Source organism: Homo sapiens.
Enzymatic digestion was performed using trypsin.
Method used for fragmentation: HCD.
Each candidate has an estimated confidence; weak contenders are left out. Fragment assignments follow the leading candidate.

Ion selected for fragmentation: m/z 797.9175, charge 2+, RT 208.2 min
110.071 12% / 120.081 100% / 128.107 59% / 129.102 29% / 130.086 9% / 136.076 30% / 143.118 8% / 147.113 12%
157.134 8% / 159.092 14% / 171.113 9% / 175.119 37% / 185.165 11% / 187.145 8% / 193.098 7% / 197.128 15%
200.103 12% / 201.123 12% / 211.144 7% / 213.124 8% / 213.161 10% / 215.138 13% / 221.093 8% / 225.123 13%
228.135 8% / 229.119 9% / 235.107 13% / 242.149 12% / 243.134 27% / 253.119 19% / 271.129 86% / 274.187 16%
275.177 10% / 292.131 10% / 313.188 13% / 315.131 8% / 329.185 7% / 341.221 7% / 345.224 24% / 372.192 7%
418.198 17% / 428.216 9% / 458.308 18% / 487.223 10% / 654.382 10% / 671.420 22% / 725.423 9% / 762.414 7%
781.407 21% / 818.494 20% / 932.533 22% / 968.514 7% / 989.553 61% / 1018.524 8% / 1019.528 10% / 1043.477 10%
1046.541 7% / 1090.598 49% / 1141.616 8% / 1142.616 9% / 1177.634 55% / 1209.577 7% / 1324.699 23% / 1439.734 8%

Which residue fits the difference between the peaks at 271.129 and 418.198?
The residue matching the gap of 147.069 is phenylalanine (F), residue mass 147.068.

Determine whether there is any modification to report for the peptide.
Yes, it is modified: acetylation on the N-terminus.

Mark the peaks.
y1 +R (175.12), y2 +V (274.19), y3 +A (345.22), y4 +L (458.31), y6 +NV (671.42), y7 +F (818.49), y8 +N (932.53), y9 +G (989.55), y10 +T (1090.60), y11 +S (1177.63), y12 +F (1324.70), y13 +D (1439.73), b2 +[+42.0106]-LD (271.13), b3 +F (418.20), b2-H2O (253.12), b4-H2O (487.22), a1 (128.11), a2 (243.13), internal-AV-CO (143.12), internal-AV (171.11), internal-VL-CO (185.17), internal-VL (213.16), internal-FS (235.11), imm. F (120.08)

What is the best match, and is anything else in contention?
[+42.0106]-LDFSTGNFNVLAVR
Reliability: 0.99

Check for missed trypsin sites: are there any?
No missed sites.